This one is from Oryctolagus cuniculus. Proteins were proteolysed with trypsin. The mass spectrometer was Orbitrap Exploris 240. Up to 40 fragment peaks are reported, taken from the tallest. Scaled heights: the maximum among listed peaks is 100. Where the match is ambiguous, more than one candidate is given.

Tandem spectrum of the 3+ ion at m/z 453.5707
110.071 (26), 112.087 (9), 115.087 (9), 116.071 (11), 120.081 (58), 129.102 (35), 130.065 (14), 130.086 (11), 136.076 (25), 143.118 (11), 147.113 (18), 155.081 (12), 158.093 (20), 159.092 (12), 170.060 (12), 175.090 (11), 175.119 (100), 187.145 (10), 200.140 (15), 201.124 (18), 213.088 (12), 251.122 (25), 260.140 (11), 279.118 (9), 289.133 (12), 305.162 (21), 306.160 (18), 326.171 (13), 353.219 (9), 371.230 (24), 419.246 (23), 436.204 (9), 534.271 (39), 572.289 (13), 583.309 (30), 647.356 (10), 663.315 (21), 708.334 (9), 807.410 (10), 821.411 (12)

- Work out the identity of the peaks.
  y(1) +R (175.119) | y(2) +M (306.160) | y(3) +L (419.246) | y(4) +D (534.271) | y(5) +E (663.315) | b(3) +KEL (371.230) | b(5) +PD (583.309) | y(1)-NH3 (158.093) | y(2)-NH3 (289.133) | b(3)-H2O (353.219) | internal-LPD (326.171) | immonium R-NH3 (112.087)

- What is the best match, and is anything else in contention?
  - KELPDLEDLMR | confident, 99%

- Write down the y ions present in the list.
  y1, y2, y3, y4 and y5.

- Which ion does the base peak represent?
  The peak at m/z 175.119 is y(1): the last residue (R), charge 1+.

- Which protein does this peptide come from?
  Nucleoredoxin (NXN, G1SH26), residues 556 to 566.

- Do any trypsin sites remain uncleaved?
  It contains 1, located after K1.